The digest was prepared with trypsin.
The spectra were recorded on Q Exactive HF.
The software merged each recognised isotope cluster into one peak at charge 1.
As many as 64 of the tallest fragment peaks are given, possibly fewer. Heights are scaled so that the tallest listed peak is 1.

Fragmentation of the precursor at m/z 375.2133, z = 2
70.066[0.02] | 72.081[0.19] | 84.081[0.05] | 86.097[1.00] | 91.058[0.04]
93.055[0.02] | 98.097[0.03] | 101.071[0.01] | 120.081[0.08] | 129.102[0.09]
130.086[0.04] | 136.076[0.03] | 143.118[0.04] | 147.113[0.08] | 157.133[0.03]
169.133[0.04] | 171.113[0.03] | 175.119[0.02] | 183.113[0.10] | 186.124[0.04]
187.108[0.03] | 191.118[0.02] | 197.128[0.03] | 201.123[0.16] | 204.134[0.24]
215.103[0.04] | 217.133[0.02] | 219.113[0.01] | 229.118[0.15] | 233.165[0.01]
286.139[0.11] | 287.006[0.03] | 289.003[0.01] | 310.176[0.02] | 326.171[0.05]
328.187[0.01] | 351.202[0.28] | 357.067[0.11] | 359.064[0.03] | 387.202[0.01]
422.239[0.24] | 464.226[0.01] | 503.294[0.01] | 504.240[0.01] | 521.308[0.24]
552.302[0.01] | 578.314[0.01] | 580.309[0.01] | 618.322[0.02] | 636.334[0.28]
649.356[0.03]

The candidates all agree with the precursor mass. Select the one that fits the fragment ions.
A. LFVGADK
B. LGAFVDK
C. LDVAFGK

C; LDVAFGK. b and y ions that find a matching peak: 2 for A, 3 for B and 8 for C.

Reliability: 99%
Explained peaks:
72.08	imm V
84.08	imm K-17
86.10	imm L/I
120.08	imm F
129.10	y1-18
130.09	y1-17
143.12	internal-VA-28
147.11	y1
171.11	internal-VA
186.12	y2-18
187.11	y2-17
191.12	internal-AF-28
201.12	a2
204.13	y2
215.10	internal-DV
219.11	internal-AF
229.12	b2
286.14	internal-DVA
310.18	b3-18
328.19	b3
351.20	y3
422.24	y4
521.31	y5
618.32	y6-18
636.33	y6